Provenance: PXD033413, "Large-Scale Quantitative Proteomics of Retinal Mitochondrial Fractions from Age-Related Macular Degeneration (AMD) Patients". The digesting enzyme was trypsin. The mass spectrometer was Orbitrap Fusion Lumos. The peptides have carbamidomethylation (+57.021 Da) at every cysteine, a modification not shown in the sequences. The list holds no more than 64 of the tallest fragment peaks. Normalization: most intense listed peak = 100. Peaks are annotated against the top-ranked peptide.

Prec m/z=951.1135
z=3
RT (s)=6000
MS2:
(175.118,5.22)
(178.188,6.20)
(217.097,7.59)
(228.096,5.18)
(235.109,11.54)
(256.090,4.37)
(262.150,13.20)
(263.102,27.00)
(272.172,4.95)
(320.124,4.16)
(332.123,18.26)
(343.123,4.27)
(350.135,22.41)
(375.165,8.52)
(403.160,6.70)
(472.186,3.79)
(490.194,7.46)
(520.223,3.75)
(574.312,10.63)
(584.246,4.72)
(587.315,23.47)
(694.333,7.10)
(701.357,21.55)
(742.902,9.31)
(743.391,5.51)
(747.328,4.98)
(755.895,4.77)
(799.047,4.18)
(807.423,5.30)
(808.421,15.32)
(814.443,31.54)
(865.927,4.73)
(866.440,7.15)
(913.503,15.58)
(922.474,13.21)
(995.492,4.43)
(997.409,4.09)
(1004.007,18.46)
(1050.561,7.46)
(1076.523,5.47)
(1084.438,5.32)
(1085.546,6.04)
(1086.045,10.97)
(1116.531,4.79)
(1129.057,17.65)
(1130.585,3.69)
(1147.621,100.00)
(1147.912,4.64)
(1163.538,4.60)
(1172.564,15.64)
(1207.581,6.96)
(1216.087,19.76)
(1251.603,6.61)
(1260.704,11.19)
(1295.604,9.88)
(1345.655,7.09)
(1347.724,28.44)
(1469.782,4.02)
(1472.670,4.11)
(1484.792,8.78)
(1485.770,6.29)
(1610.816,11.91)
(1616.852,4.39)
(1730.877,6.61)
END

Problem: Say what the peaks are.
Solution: 175.118 is y1 +R | 262.150 is y2 +S | 587.315 is y5 +PVE | 701.357 is y6 +N | 814.443 is y7 +I | 913.503 is y8 +V | 1050.561 is y9 +H | 1147.621 is y10 +P | 574.312 is y10++ | 1260.704 is y11 +L | 1347.724 is y12 +S | 1484.792 is y13 +H | 742.902 is y13++ | 808.421 is y14++ +M | 1730.877 is y15 +D | 865.927 is y15++ | 922.474 is y16++ +L | 1004.007 is y17++ +Y | 1085.546 is y18++ +Y | 1129.057 is y19++ +S | 1172.564 is y20++ +S | 1216.087 is y21++ +S | 1251.603 is y22++ +A | 263.102 is b2 +FD | 350.135 is b3 +S | 1295.604 is b23++ | 1130.585 is y10-NH3 | 995.492 is y17-NH3++ | 1076.523 is y18-H2O++ | 1207.581 is y21-NH3++ | 332.123 is b3-H2O | 403.160 is b4-H2O | 490.194 is b5-H2O | 235.109 is a2 | 1086.045 is y18++ isotope

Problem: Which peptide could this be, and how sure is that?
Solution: FDSASSSYYLDMHSLPHVINPVESR
Confidence: 0.99
Other possibilities: none close

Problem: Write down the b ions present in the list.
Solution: b2, b3 and b23.